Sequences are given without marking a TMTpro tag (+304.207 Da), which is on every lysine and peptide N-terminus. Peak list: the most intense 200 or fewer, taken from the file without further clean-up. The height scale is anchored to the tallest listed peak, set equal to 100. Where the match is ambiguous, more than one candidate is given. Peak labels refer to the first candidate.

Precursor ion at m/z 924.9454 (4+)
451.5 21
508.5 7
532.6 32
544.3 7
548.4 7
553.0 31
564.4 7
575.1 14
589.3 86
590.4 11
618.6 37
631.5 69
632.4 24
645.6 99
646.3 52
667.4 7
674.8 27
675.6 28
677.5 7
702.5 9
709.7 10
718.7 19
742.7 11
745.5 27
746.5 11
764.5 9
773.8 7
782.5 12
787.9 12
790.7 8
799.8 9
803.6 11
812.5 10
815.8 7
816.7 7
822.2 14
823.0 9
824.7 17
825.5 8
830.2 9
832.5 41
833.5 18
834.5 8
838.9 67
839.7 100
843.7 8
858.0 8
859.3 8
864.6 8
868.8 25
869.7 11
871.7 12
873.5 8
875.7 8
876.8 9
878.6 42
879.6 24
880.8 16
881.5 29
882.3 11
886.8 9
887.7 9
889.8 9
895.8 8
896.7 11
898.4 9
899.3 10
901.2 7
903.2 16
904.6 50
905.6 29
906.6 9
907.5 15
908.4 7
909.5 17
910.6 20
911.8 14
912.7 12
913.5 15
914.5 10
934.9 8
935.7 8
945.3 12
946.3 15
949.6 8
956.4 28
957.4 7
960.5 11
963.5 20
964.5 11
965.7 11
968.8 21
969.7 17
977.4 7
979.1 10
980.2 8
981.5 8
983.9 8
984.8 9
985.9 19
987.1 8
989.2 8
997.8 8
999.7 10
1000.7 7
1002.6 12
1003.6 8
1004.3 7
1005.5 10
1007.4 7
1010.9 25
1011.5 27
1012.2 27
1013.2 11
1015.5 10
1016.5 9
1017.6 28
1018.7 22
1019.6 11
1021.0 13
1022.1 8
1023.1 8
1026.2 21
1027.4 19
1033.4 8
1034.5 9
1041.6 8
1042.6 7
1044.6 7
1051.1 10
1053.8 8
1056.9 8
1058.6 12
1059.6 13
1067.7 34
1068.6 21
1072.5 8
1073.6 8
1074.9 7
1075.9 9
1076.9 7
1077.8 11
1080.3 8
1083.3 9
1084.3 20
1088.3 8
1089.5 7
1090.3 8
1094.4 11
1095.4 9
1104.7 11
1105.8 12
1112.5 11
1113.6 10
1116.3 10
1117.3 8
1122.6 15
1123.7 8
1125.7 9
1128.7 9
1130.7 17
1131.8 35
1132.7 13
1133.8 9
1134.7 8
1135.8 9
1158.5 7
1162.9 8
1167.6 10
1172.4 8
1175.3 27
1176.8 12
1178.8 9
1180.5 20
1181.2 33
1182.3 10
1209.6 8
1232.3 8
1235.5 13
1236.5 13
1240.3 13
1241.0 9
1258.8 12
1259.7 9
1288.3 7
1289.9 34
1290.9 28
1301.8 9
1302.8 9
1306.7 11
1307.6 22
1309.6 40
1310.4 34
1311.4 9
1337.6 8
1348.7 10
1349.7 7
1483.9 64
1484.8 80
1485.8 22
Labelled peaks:
mz,ion
631.5,y5+
878.6,b5+
832.5,y7+
1131.8,y19++
1067.7,y18++
745.5,y6+
1175.3,y20++
879.6,b5+ 13C
632.4,y5+ 13C
1026.2,b15++
963.5,y8+
833.5,y7+ 13C
964.5,y8+ 13C
1094.4,y9+
1104.7,b7+
746.5,y6+ 13C
1348.7,b9+
1095.4,y9+ 13C
764.5,b4+
1209.6,y10+
1337.6,y11+
677.5,b3+
1349.7,b9+ 13C
Candidates:
1) QLMSNPEMLSQIMENPLVQDMMSNPDLMR | 0.99
Molecular formula: C148[13C]7H259N39[15N]2O50S6 | Calculated monoisotopic mass: 3695.7484 Da | Error: +1.1 ppm | Share of listed intensity explained: 15% | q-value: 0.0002 | Protein match: Ubiquilin-4 (UBQLN4, Q9NRR5) | Protein positions: 188-216 | Precursor neutral mass: 3695.752 Da | Stretches of unproven order: Q1-M3, P6-E7, M8-L9, I12-N15, P16-V18, P25-R29

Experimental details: The biological source of the sample is Homo sapiens. Trypsin digestion with RapiGest, TMTpro 16plex labelling, C18 SPE, Accucore150 column 180 min gradient, Orbitrap Fusion Lumos, MS3 TMT with real-time search. Experimental condition: strain: HEK293T; material: cultured cells; extract: AHA-labelled newly synthesized proteins, streptavidin enrichment. The sample was digested using trypsin. Mass spectrometer: Orbitrap Fusion Lumos. Fragmentation method: CID. MS2 resolution: low (0.5 m/z tolerance).